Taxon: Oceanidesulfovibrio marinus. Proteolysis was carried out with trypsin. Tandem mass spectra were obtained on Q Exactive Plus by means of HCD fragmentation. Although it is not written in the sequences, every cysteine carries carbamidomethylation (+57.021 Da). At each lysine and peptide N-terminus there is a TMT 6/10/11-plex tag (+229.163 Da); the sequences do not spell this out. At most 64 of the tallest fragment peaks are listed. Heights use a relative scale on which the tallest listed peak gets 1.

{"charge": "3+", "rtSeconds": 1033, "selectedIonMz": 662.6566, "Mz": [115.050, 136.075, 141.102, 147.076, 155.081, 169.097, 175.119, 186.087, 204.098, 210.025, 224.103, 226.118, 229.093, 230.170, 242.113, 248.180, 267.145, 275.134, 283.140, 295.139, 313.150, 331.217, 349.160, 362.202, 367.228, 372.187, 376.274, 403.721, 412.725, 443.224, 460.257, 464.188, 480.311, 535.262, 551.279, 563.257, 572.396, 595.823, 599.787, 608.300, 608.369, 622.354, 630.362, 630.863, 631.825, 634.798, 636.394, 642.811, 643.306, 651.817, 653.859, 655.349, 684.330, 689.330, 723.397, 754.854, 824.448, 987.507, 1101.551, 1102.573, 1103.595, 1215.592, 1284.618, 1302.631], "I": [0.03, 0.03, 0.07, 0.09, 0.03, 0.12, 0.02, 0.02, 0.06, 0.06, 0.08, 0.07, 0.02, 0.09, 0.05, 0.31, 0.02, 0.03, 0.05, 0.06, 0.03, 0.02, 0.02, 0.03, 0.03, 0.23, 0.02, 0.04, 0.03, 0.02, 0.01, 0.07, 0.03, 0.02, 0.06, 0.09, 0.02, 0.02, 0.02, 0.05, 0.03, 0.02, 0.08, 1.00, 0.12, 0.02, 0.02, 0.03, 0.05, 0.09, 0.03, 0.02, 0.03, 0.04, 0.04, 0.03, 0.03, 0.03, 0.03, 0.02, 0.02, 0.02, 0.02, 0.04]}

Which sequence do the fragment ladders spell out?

Precursor (3+) at m/z 662.6566: neutral mass 1984.948 Da.

Take water plus a proton (19.018) as the start and read the y series from the C-terminus:
y 147.076: +128.058 = possibly Q, or A + G (order not shown)
y 204.098: +57.022 = G
y 275.134: +71.036 = A
y 372.187: +97.053 = P
y 443.224: +71.037 = A
y 684.330: +241.106 = an open gap
Last y ion to whole peptide (MH+): 1301.63 = an open gap

Take a proton (1.007) as the start and read the b series from the N-terminus:
b1 367.228: +366.221 = H with the terminal +229.16
b2 480.311: +113.083 = L/I
b3 608.369: +128.058 = Q
b4 723.397: +115.028 = D
b5 824.448: +101.051 = T
b6 987.507: +163.059 = Y
b7 1101.551: +114.044 = N
b8 1215.592: +114.041 = N
b9 1302.631: +87.039 = S

Together the steps give HLQDTYNNS(241.106 Da)APAG(128.058 Da), with each open stretch written as its mass. Leu and Ile weigh the same, so both are written L.

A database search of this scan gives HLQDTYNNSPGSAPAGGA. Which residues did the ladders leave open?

PGS accounts for the 241.106 gap (calc. 241.106).
GA accounts for the 128.058 gap (calc. 128.059).
The whole peptide comes to 1984.944 Da, against 1984.948 measured.

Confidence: 99%
Assignments: {"imm Y": 136.075, "y2": 147.076, "y3-H2O": 186.087, "y3": 204.098, "SPG-H2O internal": 224.103, "PAG internal": 226.118, "cleaved tag": 230.170, "SPG internal": 242.113, "y4": 275.134, "PAGG internal": 283.140, "PGSA internal": 313.150, "b4^2": 362.202, "b1": 367.228, "y5": 372.187, "b5-H2O^2": 403.721, "b5^2": 412.725, "y6": 443.224, "b2": 480.311, "b7^2": 551.279, "b8-NH3^2": 599.787, "b8^2": 608.300, "b3": 608.369, "b9-H2O^2": 642.811, "b9-NH3^2": 643.306, "b9^2": 651.817, "y9": 684.330, "b4": 723.397, "b5": 824.448, "b6": 987.507, "b7": 1101.551, "b8": 1215.592, "b9-H2O": 1284.618, "b9": 1302.631}